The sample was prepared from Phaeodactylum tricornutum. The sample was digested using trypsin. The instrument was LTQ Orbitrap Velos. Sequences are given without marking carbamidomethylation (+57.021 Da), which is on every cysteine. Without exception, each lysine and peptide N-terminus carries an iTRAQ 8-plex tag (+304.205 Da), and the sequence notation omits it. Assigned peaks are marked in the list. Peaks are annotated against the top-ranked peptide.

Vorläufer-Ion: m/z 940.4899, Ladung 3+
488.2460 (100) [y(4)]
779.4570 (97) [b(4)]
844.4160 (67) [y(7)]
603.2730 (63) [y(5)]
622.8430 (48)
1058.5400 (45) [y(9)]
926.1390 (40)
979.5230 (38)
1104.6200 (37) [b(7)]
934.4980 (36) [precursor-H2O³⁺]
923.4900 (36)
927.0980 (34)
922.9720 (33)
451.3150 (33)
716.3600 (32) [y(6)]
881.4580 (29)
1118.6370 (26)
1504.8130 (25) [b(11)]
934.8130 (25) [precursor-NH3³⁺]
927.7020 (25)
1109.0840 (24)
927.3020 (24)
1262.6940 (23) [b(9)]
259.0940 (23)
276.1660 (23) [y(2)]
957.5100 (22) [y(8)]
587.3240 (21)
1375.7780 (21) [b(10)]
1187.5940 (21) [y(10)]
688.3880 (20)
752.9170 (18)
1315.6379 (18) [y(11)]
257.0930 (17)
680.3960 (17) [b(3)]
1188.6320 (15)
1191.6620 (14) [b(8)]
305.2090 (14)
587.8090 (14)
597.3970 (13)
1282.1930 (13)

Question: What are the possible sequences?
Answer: LDFVPEVSALEQETIQIDPDTR
Chance of being right: 0.99

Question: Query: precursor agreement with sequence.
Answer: Error in ppm: -2.3 (calculated m/z 940.4921).

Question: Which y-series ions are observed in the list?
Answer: y2, y4, y5, y6, y7, y8, y9, y10 and y11.

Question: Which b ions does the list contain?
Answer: b3, b4, b7, b8, b9, b10 and b11.

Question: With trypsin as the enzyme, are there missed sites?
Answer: Count: 0.